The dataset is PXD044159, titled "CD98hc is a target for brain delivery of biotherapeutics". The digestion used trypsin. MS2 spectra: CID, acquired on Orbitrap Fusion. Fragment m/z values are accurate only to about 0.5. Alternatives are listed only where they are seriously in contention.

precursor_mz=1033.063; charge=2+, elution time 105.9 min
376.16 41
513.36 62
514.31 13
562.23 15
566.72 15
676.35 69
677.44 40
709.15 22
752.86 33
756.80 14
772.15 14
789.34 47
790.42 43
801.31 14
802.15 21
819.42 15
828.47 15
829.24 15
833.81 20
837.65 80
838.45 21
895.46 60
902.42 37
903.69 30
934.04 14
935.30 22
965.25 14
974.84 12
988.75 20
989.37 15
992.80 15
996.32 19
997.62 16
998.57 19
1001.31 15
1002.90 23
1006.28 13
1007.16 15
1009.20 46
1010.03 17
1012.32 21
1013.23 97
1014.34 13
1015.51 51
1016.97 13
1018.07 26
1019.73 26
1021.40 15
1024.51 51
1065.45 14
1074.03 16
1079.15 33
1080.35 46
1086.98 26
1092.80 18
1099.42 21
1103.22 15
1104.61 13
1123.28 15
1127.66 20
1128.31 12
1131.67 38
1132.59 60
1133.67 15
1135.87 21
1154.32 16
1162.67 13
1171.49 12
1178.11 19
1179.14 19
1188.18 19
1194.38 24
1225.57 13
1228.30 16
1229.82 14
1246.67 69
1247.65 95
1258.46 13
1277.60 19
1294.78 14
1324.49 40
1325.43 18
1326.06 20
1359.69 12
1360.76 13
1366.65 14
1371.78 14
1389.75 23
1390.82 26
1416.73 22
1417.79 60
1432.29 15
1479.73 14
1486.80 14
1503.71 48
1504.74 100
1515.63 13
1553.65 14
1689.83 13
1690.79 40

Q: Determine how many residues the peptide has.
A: It has 16 residues.

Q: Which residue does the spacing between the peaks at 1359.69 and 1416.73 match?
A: Difference 57.04, in line with glycine (G) (residue mass 57.02).

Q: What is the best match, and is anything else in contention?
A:
1. IYDAVSGIDTQIIYHK(tmt) - very strong, 99%

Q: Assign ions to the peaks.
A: 376.16 (y1), 513.36 (y2), 514.31 (y2 isotope), 562.23 (b5), 676.35 (y3), 752.86 (y11^2+), 789.34 (y4), 801.31 (b8-H2O), 802.15 (y12^2+), 819.42 (b8), 837.65 (y13^2+), 895.46 (y14^2+), 902.42 (y5), 1131.67 (y7), 1246.67 (y8), 1258.46 (b12-H2O), 1359.69 (y9), 1389.75 (b13), 1416.73 (y10), 1503.71 (y11), 1689.83 (b15)

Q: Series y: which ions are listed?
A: y1, y2, y3, y4, y5, y7, y8, y9, y10, y11, y12, y13 and y14.

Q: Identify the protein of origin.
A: Laminin subunit alpha-4 (LAMA4, Q16363), residues 651 to 666.

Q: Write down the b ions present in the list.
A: b5, b8, b13 and b15.

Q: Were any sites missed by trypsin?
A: Missed cleavages: none.